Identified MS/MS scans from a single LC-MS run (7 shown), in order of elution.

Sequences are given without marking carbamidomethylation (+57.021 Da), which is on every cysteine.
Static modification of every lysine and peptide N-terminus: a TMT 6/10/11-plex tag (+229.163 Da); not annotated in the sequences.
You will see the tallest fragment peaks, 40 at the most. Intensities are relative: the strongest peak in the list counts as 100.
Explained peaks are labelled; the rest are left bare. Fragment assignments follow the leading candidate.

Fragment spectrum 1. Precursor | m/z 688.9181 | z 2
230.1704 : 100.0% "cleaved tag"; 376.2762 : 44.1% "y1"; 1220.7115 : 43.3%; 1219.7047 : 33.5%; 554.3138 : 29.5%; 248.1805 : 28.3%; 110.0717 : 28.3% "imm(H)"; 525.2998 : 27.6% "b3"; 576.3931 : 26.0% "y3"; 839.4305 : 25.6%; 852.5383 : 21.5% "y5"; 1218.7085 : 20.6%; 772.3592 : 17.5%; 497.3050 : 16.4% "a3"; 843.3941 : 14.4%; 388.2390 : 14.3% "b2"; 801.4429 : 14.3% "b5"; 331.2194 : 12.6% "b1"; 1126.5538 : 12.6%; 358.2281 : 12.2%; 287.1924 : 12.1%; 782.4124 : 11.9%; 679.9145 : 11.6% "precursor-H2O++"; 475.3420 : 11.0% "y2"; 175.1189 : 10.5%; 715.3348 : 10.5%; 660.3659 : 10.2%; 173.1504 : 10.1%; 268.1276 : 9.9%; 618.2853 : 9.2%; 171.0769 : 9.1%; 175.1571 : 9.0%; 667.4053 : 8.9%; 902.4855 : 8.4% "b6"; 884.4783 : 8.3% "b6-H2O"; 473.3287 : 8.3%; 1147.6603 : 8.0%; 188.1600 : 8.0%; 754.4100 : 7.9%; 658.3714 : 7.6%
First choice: TGHYLTVK
ID confidence: 0.99
Explained intensity: 47%

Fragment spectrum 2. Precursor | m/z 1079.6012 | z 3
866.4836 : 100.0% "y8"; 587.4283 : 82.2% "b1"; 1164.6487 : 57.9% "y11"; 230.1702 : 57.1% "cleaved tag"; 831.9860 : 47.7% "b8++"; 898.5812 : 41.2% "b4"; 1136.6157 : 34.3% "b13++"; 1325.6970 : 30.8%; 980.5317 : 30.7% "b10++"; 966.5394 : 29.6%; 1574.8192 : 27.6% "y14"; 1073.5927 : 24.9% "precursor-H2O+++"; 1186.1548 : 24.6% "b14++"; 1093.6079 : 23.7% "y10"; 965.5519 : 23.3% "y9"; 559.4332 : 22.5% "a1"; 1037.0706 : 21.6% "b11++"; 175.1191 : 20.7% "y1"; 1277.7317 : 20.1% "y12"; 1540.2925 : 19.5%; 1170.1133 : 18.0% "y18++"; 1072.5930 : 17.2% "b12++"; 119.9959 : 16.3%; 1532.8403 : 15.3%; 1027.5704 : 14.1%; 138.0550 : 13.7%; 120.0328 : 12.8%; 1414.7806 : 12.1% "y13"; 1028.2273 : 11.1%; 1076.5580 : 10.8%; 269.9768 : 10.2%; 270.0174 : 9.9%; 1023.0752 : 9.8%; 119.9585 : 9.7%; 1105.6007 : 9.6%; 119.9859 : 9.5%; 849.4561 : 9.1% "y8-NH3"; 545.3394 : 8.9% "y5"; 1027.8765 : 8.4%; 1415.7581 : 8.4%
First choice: KPVDEYKDCHLAQVPSHTVVAR
ID confidence: 0.99
Explained intensity: 74%

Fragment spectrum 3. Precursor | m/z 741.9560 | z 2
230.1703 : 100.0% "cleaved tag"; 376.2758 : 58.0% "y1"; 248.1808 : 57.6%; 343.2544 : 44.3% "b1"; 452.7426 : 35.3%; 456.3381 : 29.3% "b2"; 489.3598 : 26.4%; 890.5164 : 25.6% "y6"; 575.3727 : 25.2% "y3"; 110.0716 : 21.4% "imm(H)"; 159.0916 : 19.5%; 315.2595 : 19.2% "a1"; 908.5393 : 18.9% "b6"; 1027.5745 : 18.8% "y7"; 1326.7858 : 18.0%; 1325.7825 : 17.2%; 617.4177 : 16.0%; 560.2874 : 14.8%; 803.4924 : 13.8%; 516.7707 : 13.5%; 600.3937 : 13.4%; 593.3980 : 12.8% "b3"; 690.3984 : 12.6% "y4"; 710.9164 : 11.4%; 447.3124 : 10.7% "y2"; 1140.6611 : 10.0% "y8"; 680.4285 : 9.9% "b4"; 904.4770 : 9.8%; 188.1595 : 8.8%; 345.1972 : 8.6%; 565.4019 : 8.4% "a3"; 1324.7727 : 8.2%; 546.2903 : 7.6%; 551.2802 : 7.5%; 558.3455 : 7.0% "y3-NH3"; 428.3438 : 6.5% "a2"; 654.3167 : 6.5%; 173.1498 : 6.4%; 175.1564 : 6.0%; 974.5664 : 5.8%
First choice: LLHSLDQAK
ID confidence: 0.99
Explained intensity: 57%

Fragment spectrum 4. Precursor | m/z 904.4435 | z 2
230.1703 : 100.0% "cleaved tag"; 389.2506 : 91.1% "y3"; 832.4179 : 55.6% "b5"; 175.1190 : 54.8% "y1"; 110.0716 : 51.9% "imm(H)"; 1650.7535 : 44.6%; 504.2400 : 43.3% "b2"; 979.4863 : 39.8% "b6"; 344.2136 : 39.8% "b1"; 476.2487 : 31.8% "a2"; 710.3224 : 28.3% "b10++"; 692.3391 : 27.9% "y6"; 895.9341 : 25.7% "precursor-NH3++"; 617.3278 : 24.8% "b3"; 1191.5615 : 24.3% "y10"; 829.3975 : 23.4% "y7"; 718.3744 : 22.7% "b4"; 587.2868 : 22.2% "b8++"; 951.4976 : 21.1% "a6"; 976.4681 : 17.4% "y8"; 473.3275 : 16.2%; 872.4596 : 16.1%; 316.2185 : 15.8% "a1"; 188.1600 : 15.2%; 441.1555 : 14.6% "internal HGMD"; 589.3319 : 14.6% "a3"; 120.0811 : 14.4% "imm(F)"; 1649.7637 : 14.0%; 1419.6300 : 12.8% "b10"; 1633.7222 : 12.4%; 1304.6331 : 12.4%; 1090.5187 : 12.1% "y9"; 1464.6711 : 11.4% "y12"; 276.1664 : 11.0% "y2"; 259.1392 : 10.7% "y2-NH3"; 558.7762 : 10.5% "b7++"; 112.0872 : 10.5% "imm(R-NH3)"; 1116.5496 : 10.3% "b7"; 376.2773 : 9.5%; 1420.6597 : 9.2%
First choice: NCLTNFHGMDLTR
ID confidence: 0.99
Explained intensity: 86%

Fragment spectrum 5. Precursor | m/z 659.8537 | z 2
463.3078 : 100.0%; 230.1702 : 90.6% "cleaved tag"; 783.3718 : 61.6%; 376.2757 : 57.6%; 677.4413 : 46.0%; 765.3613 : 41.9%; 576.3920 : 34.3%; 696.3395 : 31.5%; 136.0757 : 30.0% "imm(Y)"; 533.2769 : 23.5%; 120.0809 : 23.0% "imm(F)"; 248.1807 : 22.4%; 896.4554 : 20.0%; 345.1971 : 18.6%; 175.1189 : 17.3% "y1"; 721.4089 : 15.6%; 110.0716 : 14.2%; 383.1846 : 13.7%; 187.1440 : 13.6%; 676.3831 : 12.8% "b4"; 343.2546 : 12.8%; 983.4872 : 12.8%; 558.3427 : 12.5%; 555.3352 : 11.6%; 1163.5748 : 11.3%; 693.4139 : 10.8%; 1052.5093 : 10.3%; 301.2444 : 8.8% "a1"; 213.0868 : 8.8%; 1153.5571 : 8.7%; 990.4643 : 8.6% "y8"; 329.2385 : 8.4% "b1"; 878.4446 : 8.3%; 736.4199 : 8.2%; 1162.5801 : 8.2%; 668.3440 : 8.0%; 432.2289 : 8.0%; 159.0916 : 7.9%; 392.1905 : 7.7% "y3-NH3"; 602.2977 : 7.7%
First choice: VFAEYASFR
ID confidence: 0.90
Explained intensity: 24%

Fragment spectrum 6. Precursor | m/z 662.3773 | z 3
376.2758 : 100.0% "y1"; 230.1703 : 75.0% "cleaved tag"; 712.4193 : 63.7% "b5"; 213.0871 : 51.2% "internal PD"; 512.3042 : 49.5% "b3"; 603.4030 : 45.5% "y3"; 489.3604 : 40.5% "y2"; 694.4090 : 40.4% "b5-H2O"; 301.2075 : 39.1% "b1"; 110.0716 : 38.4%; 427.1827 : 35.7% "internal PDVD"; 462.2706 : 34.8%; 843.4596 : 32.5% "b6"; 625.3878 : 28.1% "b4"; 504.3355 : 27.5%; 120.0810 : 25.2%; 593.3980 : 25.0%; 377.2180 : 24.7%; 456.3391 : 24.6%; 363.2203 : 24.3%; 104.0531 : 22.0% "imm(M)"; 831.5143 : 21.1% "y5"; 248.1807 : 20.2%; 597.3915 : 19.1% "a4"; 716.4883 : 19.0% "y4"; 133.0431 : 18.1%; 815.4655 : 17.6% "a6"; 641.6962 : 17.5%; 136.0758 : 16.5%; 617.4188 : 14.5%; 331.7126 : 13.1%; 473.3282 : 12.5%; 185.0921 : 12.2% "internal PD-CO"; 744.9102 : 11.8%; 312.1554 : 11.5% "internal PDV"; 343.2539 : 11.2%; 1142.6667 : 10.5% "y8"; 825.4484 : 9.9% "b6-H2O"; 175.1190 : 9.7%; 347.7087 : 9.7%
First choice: APNISMPDVDLNLK
ID confidence: 0.99
Explained intensity: 66%

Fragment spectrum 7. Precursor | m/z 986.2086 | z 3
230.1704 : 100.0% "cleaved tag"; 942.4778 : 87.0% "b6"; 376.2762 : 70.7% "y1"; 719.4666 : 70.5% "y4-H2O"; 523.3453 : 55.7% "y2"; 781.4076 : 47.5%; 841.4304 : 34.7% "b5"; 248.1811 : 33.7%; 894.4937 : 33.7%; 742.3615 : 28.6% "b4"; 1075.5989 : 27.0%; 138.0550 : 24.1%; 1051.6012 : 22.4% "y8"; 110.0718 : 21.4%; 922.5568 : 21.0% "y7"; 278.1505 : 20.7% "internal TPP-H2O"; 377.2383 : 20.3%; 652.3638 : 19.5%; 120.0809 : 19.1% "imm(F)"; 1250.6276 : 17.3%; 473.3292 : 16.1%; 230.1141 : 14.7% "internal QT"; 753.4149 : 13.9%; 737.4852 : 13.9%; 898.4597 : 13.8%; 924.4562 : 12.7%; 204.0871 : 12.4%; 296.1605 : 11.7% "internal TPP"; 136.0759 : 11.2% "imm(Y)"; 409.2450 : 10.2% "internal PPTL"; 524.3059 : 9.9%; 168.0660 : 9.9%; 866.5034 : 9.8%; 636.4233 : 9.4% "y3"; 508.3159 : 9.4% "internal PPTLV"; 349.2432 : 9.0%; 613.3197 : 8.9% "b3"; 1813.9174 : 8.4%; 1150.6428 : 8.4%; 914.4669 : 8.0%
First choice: GYYEVTPPTLVQTQVEGGATLFK
ID confidence: 0.90
Explained intensity: 61%

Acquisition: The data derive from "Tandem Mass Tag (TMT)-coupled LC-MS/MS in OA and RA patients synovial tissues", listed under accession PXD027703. The sample was sourced from Homo sapiens. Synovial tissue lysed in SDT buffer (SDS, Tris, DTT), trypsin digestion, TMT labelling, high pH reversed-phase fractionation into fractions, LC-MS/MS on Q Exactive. Experimental condition: run type: fraction series; material: synovial tissue; mixed groups: rheumatoid arthritis pools and osteoarthritis pools; extract: high pH reversed-phase peptide fraction. The digesting enzyme was trypsin. Peptides were fragmented with HCD and the spectra were recorded on Q Exactive.